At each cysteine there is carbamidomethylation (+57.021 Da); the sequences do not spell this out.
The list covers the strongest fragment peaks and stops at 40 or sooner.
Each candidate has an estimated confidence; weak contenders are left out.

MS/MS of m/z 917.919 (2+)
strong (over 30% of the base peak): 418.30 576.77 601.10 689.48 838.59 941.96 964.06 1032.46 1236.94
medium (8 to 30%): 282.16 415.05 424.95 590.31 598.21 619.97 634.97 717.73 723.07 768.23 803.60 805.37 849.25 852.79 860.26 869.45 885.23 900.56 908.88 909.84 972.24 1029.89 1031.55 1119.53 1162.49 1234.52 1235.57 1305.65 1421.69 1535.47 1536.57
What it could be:
1) YK[Label:13C(6)15N(2)]DDADSPTEDGDK[Label:13C(6)15N(2)]PR[Label:13C(6)15N(4)]: 0.99
PTMs: a heavy SILAC label on K2, a heavy SILAC label on K14 and a heavy SILAC label on R16; Formula: C56[13C]18H113N13[15N]8O32; Theoretical neutral mass: 1833.8227 Da; Share of listed intensity explained: 33%; Cleavages seen: 7 of 15; From protein: E3 ubiquitin-protein ligase MGRN1 (MGRN1, O60291); Residues: 100-115; Taxon: Homo sapiens; Neutral mass: 1833.823 Da
Identified fragments: 282.16: y2+ or b2-H2O+; 415.05: b3+; 418.30: y3+; 590.31: y5+; 601.10: b5+; 768.23: y14++ or b14-H2O++; 908.88: prec-H2O++; 1032.46: y9+; 1119.53: y10+; 1234.52: y11+; 1235.57: y11+ iso1; 1305.65: y12+; 1535.47: y14+ or b14-H2O+; 1536.57: b14-NH3+

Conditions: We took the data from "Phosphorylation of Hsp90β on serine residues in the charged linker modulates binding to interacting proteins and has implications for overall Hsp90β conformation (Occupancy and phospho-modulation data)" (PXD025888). In terms of species, the sample is from Homo sapiens. The data come from Orbitrap Fusion. Fragments were measured at unit resolution, so match them within 0.5 m/z.